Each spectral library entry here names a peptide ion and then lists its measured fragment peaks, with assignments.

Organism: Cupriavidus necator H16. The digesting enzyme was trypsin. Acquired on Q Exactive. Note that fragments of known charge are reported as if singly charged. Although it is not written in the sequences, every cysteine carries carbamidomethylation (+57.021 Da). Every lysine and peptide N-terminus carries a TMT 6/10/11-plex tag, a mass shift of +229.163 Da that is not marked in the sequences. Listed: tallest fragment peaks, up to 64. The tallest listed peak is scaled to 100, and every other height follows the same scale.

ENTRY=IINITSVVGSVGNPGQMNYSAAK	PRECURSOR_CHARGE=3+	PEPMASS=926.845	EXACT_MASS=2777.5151
idx  mz  height %  assignment
1  101.0720  10  imm Q
2  110.0722  6
3  120.0816  5
4  136.0766  9  imm Y
5  155.0823  6  PG internal
6  157.0979  4  VG internal
7  159.1137  8  SV-CO internal
8  167.0823  5
9  172.1091  17
10  173.1507  7
11  175.1199  8
12  186.0886  5  GQ internal
13  187.1090  5  SV internal
14  226.1199  13  VGS-H2O internal
15  230.1715  66  cleaved tag
16  235.0724  6
17  244.1308  5  VGS internal
18  255.1464  6
19  283.1417  56  PGQ internal
20  315.2609  10  a(1)
21  343.2563  23  b(1)
22  376.2775  59  y(1)
23  414.1832  9  PGQM internal
24  447.3148  44  y(2)
25  456.3401  22  b(2)
26  473.3321  7
27  511.1991  10
28  518.3519  42  y(3)
29  528.2259  9  PGQMN internal
30  570.3842  54  b(3)
31  605.3837  82  y(4)
32  655.4716  11  a(4)
33  683.4675  55  b(4)
34  691.2897  8  PGQMNY internal
35  766.5057  22  b(5)-H2O
36  768.4482  38  y(5)
37  784.5148  44  b(5)
38  835.5280  49
39  843.5484  6  a(6)
40  853.5370  100  b(6)-H2O
41  871.5469  56  b(6)
42  882.4905  49  y(6)
43  942.6189  10  a(7)
44  952.6061  86  b(7)-H2O
45  970.6154  57  b(7)
46  1013.5285  44  y(7)
47  1069.6840  62  b(8)
48  1124.5551  7  y(8)-NH3
49  1126.7039  21  b(9)
50  1141.5920  11  y(8)
51  1185.7365  5  a(10)
52  1195.7275  25  b(10)-H2O
53  1198.6108  14  y(9)
54  1213.7395  14  b(10)
55  1278.6392  20  y(10)-NH3
56  1294.8057  5  b(11)-H2O
57  1295.6643  83  y(10)
58  1369.8246  9  b(12)
59  1466.7081  12
60  1483.8687  15  b(13)
61  1620.9218  26  b(15)-NH3
62  2604.3772  6
63  2759.5212  16
64  2776.5400  21
Match confidence: 99%

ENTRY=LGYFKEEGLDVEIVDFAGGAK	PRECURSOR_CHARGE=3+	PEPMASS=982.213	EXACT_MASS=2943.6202
idx  mz  height %  assignment
1  101.0716  4
2  110.0724  7
3  120.0818  10  imm F
4  136.0768  5  imm Y
5  143.1183  3
6  155.1266  2
7  156.1238  3
8  173.1506  11
9  175.1201  8
10  186.1534  4
11  229.1195  2  LD internal
12  230.1716  63  cleaved tag
13  285.1414  3
14  315.2610  8  a(1)
15  343.2558  17  b(1)
16  376.2775  30  y(1)
17  400.2756  4  b(2)
18  447.3143  10  y(2)
19  490.3253  8
20  504.3356  10  y(3)
21  534.3388  5  b(5)^2+
22  544.3276  3  y(4)-NH3
23  561.3589  43  y(4)
24  563.3406  6  b(3)
25  618.3815  10
26  632.3947  24  y(5)
27  690.4553  3
28  717.4523  14
29  734.4399  6
30  779.4637  25  y(6)
31  805.4359  3
32  816.5130  4
33  817.5161  4
34  841.4777  3
35  894.4917  25  y(7)
36  910.9858  3
37  962.5190  8
38  977.5333  4
39  993.5605  19  y(8)
40  1106.6299  7
41  1196.7091  9  b(6)
42  1235.6700  5
43  1297.7529  5  a(7)
44  1302.1816  3
45  1325.7550  14  b(7)
46  1334.7336  6
47  1382.7764  8  b(8)
48  1456.7472  6
49  1495.8496  7  b(9)
50  1610.8544  5
51  1610.8879  100  b(10)
52  1709.9579  25  b(11)
53  1810.9991  14  a(12)
54  1839.0002  96  b(12)
55  1946.0623  8
56  1952.0840  29  b(13)
57  1963.0696  40
58  2051.1248  8
59  2149.1531  4  b(15)-NH3
60  2166.1797  39  b(15)
61  2313.2341  4  b(16)
62  2715.4509  4
63  2789.5110  29
64  2945.6353  18
Match confidence: 99%

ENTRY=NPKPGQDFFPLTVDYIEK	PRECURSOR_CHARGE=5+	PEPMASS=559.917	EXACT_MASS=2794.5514
idx  mz  height %  assignment
1  101.0720  2  imm Q
2  102.0558  4  imm E
3  103.0552  2
4  104.0539  2
5  110.0724  4
6  112.0878  2
7  119.0498  2
8  120.0817  63  imm F
9  136.0765  31  imm Y
10  159.0925  7
11  173.1296  5  TV-CO internal
12  173.1507  3
13  175.1200  4
14  183.1503  11  PL-CO internal
15  186.1542  2
16  187.1088  8
17  201.1241  3  TV internal
18  211.1454  10  PL internal
19  215.1401  3  LT internal
20  230.1715  20  cleaved tag
21  244.1586  3  y(2)-H2O^2+
22  251.1038  2
23  283.1419  2  PGQ internal
24  294.1828  9  PLT-H2O internal
25  312.1931  6  PLT internal
26  316.1515  4  TVD internal
27  344.2150  8  b(1)
28  376.2776  32  y(1)
29  398.1690  6  PGQD internal
30  399.2643  2
31  476.8045  2  b(5)^2+
32  487.3109  5  y(2)-H2O
33  489.3619  3
34  505.3204  45  y(2)
35  523.3464  2
36  526.2898  8  PLTVD internal
37  562.3570  3
38  618.4041  9  y(3)
39  644.3638  2
40  676.4252  2
41  733.4110  2
42  743.4784  4
43  747.4633  7
44  770.5311  8  a(3)
45  781.4681  6  y(4)
46  798.5277  46  b(3)
47  852.4772  2  PKPGQD internal
48  896.4938  7  y(5)
49  995.5617  4  y(6)
50  1040.5615  4
51  1080.6597  4  b(6)
52  1096.6132  4  y(7)
53  1195.6880  100  b(7)
54  1314.7621  9  a(8)
55  1342.7570  39  b(8)
56  1379.6997  2
57  1461.8324  13  a(9)
58  1489.8242  43  b(9)
59  1586.8726  2  b(10)
60  1675.9391  8
61  1699.9565  6  b(11)
62  1782.9965  5  b(12)-H2O
63  2016.1008  3
64  2235.3110  4
Match confidence: 99%

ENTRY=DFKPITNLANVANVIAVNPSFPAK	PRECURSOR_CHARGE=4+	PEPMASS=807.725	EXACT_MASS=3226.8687
idx  mz  height %  assignment
1  110.0722  2
2  120.0816  9  imm F
3  143.1186  3  VA-CO internal
4  157.0979  2  PS-CO internal
5  157.1344  2  LA-CO internal
6  167.0824  6  PS-H2O internal
7  169.0981  2  PA internal
8  171.1137  3  VA internal
9  185.0931  4  PS internal
10  185.1293  3  LA internal
11  186.0884  5  AN internal
12  186.1247  7  NV-CO internal
13  212.1040  3  NP internal
14  214.1197  8  NV internal
15  230.1714  13  cleaved tag
16  264.0992  3
17  265.0833  3
18  281.1259  5
19  285.1569  9  ANV internal
20  314.1520  5  PSF-H2O internal
21  332.1620  2  PSF internal
22  345.1988  4  b(1)
23  376.2774  19  y(1)
24  447.3145  7  y(2)
25  544.3676  79  y(3)
26  691.4359  18  y(4)
27  778.4660  9  y(5)
28  849.5265  12  b(3)
29  857.5096  3  y(6)-H2O
30  875.5208  43  y(6)
31  989.5645  8  y(7)
32  1000.5325  5
33  1031.6703  2  a(5)
34  1059.6628  10  b(5)
35  1088.6316  2  y(8)
36  1159.6749  2  y(9)
37  1160.7115  5  b(6)
38  1256.7446  3  b(7)-H2O
39  1274.7537  33  b(7)
40  1359.8450  6  a(8)
41  1387.8383  37  b(8)
42  1458.8752  52  b(9)
43  1544.9216  4  a(10)
44  1555.8953  2  b(10)-NH3
45  1572.9169  100  b(10)
46  1613.9719  3
47  1643.9929  6  a(11)
48  1653.9637  2  b(11)-H2O
49  1654.9647  3  b(11)-NH3
50  1671.9871  72  b(11)
51  1725.9978  3  b(12)-NH3
52  1743.0232  45  b(12)
53  1812.0452  5
54  1829.0721  6  a(13)
55  1840.0420  9  b(13)-NH3
56  1857.0649  63  b(13)
57  1911.1276  4
58  1928.1410  3  a(14)
59  1939.1116  3  b(14)-NH3
60  1956.1351  64  b(14)
61  2024.1975  3
62  2052.1960  2  b(15)-NH3
63  2069.2190  3  b(15)
64  2140.2441  2  b(16)
Match confidence: 99%